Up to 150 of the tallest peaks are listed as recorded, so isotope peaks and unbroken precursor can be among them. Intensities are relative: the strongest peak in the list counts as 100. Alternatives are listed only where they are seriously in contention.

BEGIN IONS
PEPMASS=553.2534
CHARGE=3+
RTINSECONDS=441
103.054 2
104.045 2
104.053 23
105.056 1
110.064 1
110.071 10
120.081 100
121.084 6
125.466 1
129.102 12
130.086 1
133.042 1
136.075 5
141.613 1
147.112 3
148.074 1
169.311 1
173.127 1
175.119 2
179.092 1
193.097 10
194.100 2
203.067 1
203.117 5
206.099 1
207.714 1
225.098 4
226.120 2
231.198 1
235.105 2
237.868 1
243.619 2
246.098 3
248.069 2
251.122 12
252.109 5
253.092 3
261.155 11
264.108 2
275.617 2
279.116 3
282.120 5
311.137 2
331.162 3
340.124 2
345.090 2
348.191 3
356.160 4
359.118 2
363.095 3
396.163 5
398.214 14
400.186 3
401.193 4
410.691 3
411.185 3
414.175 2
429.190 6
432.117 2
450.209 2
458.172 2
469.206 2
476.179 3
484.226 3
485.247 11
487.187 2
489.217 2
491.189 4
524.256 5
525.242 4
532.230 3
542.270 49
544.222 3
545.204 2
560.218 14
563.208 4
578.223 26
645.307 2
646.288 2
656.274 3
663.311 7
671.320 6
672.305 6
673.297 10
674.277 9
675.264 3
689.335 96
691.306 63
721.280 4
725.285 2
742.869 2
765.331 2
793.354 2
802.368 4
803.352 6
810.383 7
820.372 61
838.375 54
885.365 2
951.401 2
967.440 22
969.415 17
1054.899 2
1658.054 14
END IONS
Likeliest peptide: KSDC(cam)SLFMFGSHNK - 0.99
Elemental formula: C71H108N20O22S2
Bond coverage: 12 of 13
Precursor neutral mass: 1656.738 Da
Stretches of unproven order: S2-D3
Interpreted peaks:
ion	m/z
imm(M)	104.053
imm(M) M+1	105.056
imm(H)	110.071
imm(F)	120.081
imm(F) M+1	121.084
y1-H2O	129.102
y1-NH3	130.086
imm(C(cam))	133.042
y1	147.112
int SD	203.067
int SH	225.098
b4++	246.098
int C(cam)S	248.069
int FM-CO	251.122
int HN	252.109
y2	261.155
int GSH-H2O	264.108
int FM	279.116
int GSH	282.120
b3	331.162
int SLF	348.191
int SDC(cam)	363.095
int GSHN	396.163
y3	398.214
y7++	410.691
int FGSH	429.190
int DC(cam)SL	476.179
y8++	484.226
y4	485.247
b4	491.189
y5-H2O	524.256
y5-NH3	525.242
y5	542.270
b5-H2O	560.218
b5	578.223
a6	663.311
y6-H2O	671.320
y6-NH3	672.305
b6-H2O	673.297
b6-NH3	674.277
y6	689.335
b6	691.306
y13++	765.331
y7-H2O	802.368
y7-NH3	803.352
a7	810.383
y7	820.372
b7	838.375
b8-H2O	951.401
y8	967.440
b8	969.415

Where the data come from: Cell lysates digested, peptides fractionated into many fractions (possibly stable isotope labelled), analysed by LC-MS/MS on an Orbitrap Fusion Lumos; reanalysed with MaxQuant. The sample: material: cells. enzyme=trypsin. These spectra were measured on Orbitrap Fusion Lumos.